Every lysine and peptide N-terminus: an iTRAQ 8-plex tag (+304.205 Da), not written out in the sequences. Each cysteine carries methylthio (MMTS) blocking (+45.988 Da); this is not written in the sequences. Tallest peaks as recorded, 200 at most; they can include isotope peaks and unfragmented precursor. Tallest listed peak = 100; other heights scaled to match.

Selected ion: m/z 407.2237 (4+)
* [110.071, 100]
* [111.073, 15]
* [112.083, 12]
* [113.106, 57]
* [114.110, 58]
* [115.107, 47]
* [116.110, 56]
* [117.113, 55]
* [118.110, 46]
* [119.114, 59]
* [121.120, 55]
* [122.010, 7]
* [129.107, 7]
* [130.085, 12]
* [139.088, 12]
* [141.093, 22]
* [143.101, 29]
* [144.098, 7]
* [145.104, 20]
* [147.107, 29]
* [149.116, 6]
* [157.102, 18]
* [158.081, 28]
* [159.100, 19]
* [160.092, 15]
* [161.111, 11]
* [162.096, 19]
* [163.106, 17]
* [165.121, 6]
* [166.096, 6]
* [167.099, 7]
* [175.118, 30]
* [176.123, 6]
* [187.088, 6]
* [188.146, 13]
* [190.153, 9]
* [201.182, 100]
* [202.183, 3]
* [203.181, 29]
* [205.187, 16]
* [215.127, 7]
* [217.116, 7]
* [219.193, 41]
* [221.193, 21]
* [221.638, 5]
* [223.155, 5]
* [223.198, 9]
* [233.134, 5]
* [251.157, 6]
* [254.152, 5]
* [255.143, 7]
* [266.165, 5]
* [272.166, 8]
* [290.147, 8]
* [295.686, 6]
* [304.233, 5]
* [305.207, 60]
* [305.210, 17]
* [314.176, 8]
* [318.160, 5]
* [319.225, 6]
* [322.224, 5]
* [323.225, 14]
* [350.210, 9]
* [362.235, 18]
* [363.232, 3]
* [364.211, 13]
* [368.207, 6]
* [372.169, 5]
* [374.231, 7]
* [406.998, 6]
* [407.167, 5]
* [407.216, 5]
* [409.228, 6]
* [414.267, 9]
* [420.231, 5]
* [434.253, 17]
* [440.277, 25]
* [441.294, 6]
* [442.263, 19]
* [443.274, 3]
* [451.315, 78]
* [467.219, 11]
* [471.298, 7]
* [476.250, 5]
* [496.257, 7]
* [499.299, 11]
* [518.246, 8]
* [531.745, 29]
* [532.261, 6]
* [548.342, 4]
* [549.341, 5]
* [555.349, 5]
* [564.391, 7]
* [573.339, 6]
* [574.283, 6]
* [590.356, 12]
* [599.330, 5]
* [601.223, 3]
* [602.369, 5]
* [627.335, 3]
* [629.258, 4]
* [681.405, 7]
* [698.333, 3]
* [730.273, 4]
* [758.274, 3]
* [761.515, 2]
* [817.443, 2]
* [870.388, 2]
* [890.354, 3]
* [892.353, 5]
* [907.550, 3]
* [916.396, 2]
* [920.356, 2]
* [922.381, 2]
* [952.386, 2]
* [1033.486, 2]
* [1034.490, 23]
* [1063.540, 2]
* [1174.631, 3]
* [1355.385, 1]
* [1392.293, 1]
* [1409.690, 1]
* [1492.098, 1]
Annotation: 110.071: H immonium | 111.073: H immonium 13C | 113.106: tag reporter | 114.110: tag reporter | 115.107: tag reporter | 116.110: tag reporter | 117.113: tag reporter | 118.110: tag reporter | 119.114: tag reporter | 121.120: tag reporter | 295.686: b2^2 | 305.210: intact tag | 364.211: b3^2 | 434.253: b1 | 451.315: y1 | 467.219: b5^2 | 531.745: b6^2 | 564.391: y2 | 573.339: b2-NH3 | 590.356: b2 | 916.396: b5-NH3 | 1174.631: y7-H2O
Best hit: ERHCGELK
Est. probability: 0.99
Also possible: n/a
Modified residues: only the fixed ones
Precursor mass error: +1.1 ppm
Intensity explained: 42%
Bond coverage: 6 of 7
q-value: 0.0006
Organism: Homo sapiens
Measured neutral mass: 1624.866 Da
Order taken from the database: C4-G5

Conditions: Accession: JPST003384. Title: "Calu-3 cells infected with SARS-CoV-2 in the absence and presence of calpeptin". Origin (species): Homo sapiens. Conditions of this sample: strain: Calu-3; material: cells. The peptides result from digestion with trypsin. Spectra were acquired on TripleTOF 5600.